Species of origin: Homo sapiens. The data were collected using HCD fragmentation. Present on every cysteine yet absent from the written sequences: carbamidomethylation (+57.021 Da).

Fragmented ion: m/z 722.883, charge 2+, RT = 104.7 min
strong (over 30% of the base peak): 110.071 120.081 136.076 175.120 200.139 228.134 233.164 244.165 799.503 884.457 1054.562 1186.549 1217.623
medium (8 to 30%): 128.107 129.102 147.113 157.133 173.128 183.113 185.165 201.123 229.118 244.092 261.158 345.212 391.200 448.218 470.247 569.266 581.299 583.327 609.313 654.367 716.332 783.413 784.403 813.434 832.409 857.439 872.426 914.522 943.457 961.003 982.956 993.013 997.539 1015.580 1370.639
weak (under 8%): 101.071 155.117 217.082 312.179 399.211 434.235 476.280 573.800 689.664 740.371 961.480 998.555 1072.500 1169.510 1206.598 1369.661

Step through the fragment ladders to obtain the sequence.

The precursor ion (m/z 722.883, charge 2+) has a neutral mass of 1443.751 Da.

The y-ion series, read from the C-terminus, with a start of 19.018 (water plus a proton):
y1 175.120: +156.102 = R
y2 312.179: +137.059 = H
y3 399.211: +87.032 = S
y4 470.247: +71.036 = A
y5 583.327: +113.080 = L/I
y6 654.367: +71.040 = A
y7 783.413: +129.046 = E
y8 884.457: +101.044 = T
y9 997.539: +113.082 = L/I
y10 1054.562: +57.023 = G
y11 1217.623: +163.061 = Y
From the end of the y ladder to the whole peptide (MH+): 227.14 = perhaps A + R, or L/I + N, or Q + V (order unknown)

b ions in order from the N-terminus, measured from a proton (1.007):
b2 228.134: +227.127 = perhaps A + R, or L/I + N, or Q + V (order unknown)
b3 391.200: +163.066 = Y
b4 448.218: +57.018 = G

Putting the steps together: [227.127 Da]YGLTEALASHR. This is not a full sequence. L = Leu or Ile.

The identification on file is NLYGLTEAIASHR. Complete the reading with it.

227.127 Da is NL, whose residues add up to 227.127.
Its calculated mass is 1443.747 Da, and the precursor gives 1443.751.

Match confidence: 99%
Peaks accounted for:
200.14,a2
1054.56,y10
884.46,y8
136.08,Y immonium
1217.62,y11
228.13,b2
175.12,y1
110.07,H immonium
783.41,y7
654.37,y6
391.20,b3
470.25,y4
997.54,y9
609.31,y11++
583.33,y5
448.22,b4
312.18,y2
399.21,y3